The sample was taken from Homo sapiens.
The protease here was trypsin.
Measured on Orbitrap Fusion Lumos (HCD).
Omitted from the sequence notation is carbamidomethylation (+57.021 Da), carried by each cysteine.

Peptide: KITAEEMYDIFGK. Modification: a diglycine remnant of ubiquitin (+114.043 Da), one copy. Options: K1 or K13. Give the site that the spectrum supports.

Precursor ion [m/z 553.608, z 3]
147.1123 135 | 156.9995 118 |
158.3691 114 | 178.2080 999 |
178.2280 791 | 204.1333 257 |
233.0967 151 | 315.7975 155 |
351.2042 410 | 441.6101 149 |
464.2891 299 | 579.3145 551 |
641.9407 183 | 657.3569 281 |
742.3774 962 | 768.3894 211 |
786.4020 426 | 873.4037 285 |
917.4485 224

It is on K1, making the peptide K[GG]ITAEEMYDIFGK. Modification at K1 explains y5 at 579.3145, y6 at 742.3774 and b6 at 786.4020; modification at K13 does not.

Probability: 0.99
Explained peaks: y1 at 147.1123, y2 at 204.1333, y3 at 351.2042, y4 at 464.2891, y5 at 579.3145, b5 at 657.3569, y6 at 742.3774, b6-H2O at 768.3894, b6 at 786.4020, y7 at 873.4037, b7 at 917.4485